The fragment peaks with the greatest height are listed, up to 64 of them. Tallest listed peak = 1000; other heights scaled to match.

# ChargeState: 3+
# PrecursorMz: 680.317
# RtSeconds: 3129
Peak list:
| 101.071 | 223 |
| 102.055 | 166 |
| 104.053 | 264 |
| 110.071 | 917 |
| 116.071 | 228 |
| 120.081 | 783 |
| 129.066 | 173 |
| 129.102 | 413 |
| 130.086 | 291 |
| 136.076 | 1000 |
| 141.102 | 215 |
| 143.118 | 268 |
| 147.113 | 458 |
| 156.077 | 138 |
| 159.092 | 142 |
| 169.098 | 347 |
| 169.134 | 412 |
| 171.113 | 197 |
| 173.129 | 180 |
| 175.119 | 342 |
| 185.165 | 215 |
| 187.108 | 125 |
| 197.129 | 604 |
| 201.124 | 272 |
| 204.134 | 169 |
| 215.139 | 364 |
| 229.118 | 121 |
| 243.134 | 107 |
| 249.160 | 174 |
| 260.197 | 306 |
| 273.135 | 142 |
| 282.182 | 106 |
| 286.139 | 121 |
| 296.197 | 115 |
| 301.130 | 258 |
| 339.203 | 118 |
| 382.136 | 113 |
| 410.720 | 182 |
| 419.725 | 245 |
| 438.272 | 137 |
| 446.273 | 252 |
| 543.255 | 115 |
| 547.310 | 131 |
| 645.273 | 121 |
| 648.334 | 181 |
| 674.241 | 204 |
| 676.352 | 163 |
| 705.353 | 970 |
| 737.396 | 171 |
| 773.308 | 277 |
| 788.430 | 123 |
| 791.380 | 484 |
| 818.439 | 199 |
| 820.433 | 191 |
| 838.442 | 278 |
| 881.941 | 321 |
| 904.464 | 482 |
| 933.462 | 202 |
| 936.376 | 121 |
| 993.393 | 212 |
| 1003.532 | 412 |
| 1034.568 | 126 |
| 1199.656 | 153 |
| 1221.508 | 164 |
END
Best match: EDHYEVYGLDIGSDAISR, probability 99%
Molecular formula: C88H131N23O33; Calculated mass: 2037.9280 Da; Explained intensity: 32%; Measured neutral mass: 2037.929 Da; Order not fixed by the main ion series: E1-H3, Y4-E5, S13-D14, A15-S17
Peak annotations: imm Y at 136.076, y7 at 705.353, imm H at 110.071, y1 at 175.119, b6 at 773.308, y4 at 446.273, b8 at 993.393, b5 at 674.241, y9 at 933.462, y8 at 818.439, y6 at 648.334, a1 at 102.055, b10 at 1221.508, b7 at 936.376, int(GLD) at 286.139, b3 at 382.136

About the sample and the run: The sample was digested using trypsin. Precursors were fragmented using HCD.